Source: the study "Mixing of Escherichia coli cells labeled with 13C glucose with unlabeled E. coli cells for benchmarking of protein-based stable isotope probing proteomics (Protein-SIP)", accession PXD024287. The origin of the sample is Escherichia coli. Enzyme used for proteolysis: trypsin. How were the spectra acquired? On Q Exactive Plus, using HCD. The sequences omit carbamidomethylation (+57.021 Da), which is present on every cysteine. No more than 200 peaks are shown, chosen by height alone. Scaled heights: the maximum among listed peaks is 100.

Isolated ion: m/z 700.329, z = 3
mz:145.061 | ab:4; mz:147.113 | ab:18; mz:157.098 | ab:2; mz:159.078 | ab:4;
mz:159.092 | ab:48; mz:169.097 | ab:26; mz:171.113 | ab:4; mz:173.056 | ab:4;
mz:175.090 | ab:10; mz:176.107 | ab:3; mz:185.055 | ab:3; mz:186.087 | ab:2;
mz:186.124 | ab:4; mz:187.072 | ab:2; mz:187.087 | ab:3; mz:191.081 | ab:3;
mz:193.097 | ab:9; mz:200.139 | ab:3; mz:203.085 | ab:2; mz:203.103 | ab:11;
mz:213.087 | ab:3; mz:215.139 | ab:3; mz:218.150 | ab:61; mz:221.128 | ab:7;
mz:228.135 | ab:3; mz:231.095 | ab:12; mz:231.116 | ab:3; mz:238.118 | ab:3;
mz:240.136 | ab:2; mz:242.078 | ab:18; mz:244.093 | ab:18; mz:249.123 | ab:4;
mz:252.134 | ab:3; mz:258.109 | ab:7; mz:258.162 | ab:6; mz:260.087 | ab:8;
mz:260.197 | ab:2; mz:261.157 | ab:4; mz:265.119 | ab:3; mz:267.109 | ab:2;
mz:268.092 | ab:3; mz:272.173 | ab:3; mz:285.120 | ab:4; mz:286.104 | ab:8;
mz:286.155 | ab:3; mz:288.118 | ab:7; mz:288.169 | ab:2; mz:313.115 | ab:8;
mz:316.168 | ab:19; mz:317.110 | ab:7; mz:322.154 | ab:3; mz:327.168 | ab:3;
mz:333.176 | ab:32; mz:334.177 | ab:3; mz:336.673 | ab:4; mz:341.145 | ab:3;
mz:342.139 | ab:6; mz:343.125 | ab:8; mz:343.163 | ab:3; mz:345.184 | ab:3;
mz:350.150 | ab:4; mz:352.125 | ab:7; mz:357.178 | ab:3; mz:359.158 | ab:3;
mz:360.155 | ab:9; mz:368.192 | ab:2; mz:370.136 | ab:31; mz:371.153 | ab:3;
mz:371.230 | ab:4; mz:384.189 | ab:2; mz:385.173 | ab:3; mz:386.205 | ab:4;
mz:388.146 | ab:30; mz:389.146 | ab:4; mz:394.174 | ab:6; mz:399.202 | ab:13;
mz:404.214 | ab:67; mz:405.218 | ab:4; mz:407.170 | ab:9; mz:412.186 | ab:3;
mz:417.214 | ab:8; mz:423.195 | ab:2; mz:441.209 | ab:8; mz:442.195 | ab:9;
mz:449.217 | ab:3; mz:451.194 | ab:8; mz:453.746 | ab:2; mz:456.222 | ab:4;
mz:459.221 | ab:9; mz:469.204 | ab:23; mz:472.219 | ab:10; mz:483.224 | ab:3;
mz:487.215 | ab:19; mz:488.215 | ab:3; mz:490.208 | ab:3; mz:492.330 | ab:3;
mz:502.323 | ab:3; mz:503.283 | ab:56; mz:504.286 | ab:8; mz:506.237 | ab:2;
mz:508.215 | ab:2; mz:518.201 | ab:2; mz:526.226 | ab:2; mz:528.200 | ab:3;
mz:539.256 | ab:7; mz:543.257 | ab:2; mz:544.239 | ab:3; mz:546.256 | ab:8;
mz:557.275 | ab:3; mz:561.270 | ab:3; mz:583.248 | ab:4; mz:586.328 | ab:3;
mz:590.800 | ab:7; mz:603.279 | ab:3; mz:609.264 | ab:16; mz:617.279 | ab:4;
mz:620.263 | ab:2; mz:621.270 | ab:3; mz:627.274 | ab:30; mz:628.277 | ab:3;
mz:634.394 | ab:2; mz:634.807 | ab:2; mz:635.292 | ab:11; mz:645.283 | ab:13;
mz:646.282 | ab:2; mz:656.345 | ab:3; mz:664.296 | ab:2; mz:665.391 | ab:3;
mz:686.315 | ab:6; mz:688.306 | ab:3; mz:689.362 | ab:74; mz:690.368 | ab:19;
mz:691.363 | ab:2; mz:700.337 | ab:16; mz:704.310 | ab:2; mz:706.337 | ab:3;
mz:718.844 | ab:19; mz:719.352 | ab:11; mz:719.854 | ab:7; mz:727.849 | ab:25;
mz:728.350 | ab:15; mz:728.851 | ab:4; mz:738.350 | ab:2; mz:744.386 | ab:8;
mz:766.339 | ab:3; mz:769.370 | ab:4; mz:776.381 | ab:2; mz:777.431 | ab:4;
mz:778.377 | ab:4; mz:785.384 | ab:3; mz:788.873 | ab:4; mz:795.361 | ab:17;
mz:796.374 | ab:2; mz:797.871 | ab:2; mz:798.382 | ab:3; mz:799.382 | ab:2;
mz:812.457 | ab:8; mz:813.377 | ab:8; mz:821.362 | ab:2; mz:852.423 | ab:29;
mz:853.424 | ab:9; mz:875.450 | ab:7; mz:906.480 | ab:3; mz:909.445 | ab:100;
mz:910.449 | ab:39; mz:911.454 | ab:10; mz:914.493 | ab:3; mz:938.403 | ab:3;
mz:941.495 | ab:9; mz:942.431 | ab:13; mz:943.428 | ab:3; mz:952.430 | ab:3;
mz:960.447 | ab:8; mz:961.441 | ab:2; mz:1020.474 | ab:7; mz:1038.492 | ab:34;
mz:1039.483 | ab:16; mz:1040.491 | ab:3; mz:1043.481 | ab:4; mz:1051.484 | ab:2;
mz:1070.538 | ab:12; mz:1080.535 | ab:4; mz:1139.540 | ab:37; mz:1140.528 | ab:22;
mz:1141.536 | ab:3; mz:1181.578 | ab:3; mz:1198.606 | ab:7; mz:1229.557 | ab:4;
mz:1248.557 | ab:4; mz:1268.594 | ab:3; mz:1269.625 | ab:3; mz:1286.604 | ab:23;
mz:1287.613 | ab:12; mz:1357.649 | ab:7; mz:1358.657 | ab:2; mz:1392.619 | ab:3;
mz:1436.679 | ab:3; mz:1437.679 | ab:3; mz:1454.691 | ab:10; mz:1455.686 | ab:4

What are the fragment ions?
909.45 (y8), 689.36 (y6), 404.21 (y4), 218.15 (y2), 503.28 (y5), 159.09 (imm(W)), 910.45 (y8 13C), 1139.54 (y10), 1038.49 (y9), 333.18 (y3), 370.14 (b5-H2O), 388.15 (b5), 627.27 (b8-H2O), 852.42 (y7), 169.10 (internal PA), 727.85 (y13++), 1286.60 (y11), 469.20 (b6-H2O), 690.37 (y6 13C), 487.22 (b6), 316.17 (internal PAF), 718.84 (y13-H2O++), 242.08 (b3-H2O), 244.09 (internal DGA), 147.11 (y1), 795.36 (b10-H2O), 728.35 (y13++ 13C), 645.28 (b8), 942.43 (b11-H2O), 1287.61 (y11 13C), 719.35 (y13-H2O++ 13C), 635.29 (y11-NH3++), 911.45 (y8 13C2), 1454.69 (y13), 472.22 (internal WVAD), 459.22 (a6), 853.42 (y7 13C), 407.17 (internal GYW), 960.45 (b11), 504.29 (y5 13C), 260.09 (b3), 813.38 (b10), 546.26 (internal PAFTE), 417.21 (internal TPAF), 258.11 (internal ADA), 1357.65 (y12), 1020.47 (y9-H2O), 221.13 (internal FT-CO), 317.11 (b4), 719.85 (y13-H2O++ 13C2), 288.12 (internal TEG), 258.16 (internal WV-CO), 1229.56 (b14-H2O), 173.06 (internal DG), 389.15 (b5 13C), 350.15 (internal YW), 145.06 (b2), 171.11 (internal AV), 405.22 (y4 13C), 386.21 (y4-H2O), 769.37 (y14-H2O++), 1043.48 (b12-H2O), 1455.69 (y13 13C), 778.38 (y14++), 336.67 (y6-NH3++), 728.85 (y13++ 13C2), 249.12 (internal FT), 159.08 (internal GT), 334.18 (y3 13C), 327.17 (internal GTPA), 488.22 (b6 13C), 628.28 (b8-H2O 13C), 943.43 (b11-H2O 13C), 561.27 (y10-H2O++), 1436.68 (y13-H2O), 449.22 (internal YWV), 785.38 (a10), 286.16 (internal WV), 343.16 (internal DGAV), 200.14 (y2-H2O), 798.38 (y15-NH3++), 1392.62 (b15-H2O), 228.14 (internal GAV), 1437.68 (y13-H2O 13C), 345.18 (y6++), 322.15 (internal YW-CO), 603.28 (internal PAFTEG), 544.24 (b7), 1268.59 (y11-H2O), 357.18 (internal VADA), 634.81 (y11-H2O++), 187.07 (internal EG), 157.10 (internal VG), 1358.66 (y12 13C), 646.28 (b8 13C), 506.24 (internal GYWV), 526.23 (b7-H2O)

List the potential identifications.
GSDGAVGTPAFTEGYWVADAK
Conf.: very high, 99%
Runners-up: nothing close

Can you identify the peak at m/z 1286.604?
Ion y11 is the peak at m/z 1286.604: the last 11 residues (FTEGYWVADAK), charge 1+.

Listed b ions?
b2, b3, b4, b5, b6, b7, b8, b10 and b11.

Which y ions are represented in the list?
y1, y2, y3, y4, y5, y6, y7, y8, y9, y10, y11, y12, y13 and y14.